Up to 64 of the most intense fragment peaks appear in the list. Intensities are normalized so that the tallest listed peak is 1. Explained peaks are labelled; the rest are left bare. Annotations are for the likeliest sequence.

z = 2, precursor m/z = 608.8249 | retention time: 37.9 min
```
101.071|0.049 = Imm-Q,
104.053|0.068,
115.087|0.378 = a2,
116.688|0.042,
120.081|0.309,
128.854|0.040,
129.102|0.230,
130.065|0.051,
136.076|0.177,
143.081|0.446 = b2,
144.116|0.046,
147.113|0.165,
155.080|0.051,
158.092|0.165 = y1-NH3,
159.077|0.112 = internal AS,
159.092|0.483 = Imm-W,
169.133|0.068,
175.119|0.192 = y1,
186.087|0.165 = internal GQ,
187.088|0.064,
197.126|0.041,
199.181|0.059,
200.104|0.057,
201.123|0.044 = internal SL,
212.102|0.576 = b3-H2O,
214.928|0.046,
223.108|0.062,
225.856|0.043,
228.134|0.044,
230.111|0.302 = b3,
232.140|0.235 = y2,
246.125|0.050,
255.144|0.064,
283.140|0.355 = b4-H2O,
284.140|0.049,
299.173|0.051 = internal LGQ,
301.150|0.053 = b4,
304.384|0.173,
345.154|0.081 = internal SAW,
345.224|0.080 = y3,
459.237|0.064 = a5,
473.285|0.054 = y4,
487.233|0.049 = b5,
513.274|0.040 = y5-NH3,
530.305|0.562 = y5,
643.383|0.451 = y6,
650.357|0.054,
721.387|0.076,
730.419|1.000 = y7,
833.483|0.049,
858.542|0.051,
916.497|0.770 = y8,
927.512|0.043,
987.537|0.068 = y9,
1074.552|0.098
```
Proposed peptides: {"AASAWSLGQIGR": "99%"}
PTMs: none | Calculated monoisotopic mass: 1215.6360 Da | Precursor error: -0.6 ppm | Explained intensity: 74% | Measured neutral mass: 1215.635 Da | Order not shown by the fragments: none

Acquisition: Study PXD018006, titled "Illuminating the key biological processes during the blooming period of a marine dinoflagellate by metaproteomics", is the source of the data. The specimen is from Prorocentrum donghaiense. Sample details: material: cells (field phytoplankton); setting: coastal sea, dinoflagellate bloom area; extract: tryptic peptides, high-pH reversed-phase fraction. Protein cleavage by trypsin. Spectra were acquired by HCD fragmentation; the instrument was Q Exactive HF.